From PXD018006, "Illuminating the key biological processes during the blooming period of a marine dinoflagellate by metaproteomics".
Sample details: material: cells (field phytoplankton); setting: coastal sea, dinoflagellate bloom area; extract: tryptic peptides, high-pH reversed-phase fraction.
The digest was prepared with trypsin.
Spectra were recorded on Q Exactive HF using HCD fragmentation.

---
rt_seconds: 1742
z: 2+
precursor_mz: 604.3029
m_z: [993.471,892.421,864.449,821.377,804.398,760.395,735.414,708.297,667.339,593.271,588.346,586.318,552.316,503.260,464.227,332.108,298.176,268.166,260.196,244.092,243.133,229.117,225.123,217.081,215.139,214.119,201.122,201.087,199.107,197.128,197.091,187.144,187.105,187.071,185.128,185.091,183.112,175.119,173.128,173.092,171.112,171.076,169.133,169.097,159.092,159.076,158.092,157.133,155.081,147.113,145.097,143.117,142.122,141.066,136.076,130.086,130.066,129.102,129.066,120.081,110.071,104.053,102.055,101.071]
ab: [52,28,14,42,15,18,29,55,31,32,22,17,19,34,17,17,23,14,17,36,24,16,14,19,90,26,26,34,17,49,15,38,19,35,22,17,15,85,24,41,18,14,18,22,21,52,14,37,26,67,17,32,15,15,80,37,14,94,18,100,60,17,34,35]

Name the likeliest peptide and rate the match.
LTTAIDEMSAR [0.99]

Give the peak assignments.
E immonium at 102.06 | M immonium at 104.05 | y1-NH3 at 158.09 | y1 at 175.12 | a2 at 187.14 | b2-H2O at 197.13 | b2 at 215.14 | b3-H2O at 298.18 | y4 at 464.23 | y5 at 593.27 | y6 at 708.30 | y7 at 821.38 | y8 at 892.42 | y9 at 993.47

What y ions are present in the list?
y1, y4, y5, y6, y7, y8 and y9.

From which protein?
Uncharacterized protein (PCOR1329_LOCUS8920, A0ABN9QCE0, Prorocentrum cordatum), residues 450 to 460.

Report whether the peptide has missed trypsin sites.
None present.